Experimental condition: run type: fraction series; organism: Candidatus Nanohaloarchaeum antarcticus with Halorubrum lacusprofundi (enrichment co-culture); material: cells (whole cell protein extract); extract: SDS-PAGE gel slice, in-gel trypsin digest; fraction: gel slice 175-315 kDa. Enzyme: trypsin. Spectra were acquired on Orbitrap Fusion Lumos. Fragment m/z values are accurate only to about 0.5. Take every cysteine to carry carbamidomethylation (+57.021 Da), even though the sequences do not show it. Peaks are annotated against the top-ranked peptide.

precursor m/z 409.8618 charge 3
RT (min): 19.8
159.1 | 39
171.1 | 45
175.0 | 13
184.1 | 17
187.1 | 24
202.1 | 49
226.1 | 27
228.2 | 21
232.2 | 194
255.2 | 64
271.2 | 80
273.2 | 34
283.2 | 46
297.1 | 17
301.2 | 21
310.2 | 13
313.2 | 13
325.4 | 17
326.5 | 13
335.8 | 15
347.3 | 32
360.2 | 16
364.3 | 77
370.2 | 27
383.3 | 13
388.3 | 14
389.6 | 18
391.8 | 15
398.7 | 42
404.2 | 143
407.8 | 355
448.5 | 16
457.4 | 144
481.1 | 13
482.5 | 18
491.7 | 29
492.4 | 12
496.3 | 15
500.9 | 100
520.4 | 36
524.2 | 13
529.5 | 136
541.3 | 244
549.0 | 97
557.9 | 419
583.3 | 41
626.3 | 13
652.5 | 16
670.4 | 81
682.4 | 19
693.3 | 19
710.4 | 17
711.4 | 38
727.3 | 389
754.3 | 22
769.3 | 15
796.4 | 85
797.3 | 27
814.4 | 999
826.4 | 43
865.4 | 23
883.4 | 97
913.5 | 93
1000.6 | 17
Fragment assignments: 171.1 [b2]; 228.2 [b3]; 232.2 [y2]; 347.3 [y3]; 364.3 [y7²⁺]; 398.7 [y8-H2O²⁺]; 404.2 [y4]; 407.8 [y8²⁺]; 457.4 [y9²⁺]; 491.7 [y10-H2O²⁺]; 500.9 [y10²⁺]; 520.4 [y11-H2O²⁺]; 529.5 [y11²⁺]; 541.3 [y5]; 549.0 [y12-H2O²⁺]; 557.9 [y12²⁺]; 670.4 [y6]; 727.3 [y7]; 796.4 [y8-H2O or a9]; 814.4 [y8]; 913.5 [y9]
Hits:
1. LGGSVSGEHGDGR: 0.99
Chemical formula: C48H78N18O20 | Mass error: -0.3 ppm | Share of listed intensity explained: 77% | Bond coverage: 11 of 12 | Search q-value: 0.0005 | Neutral mass: 1226.564 Da | Stretches of unproven order: G12-R13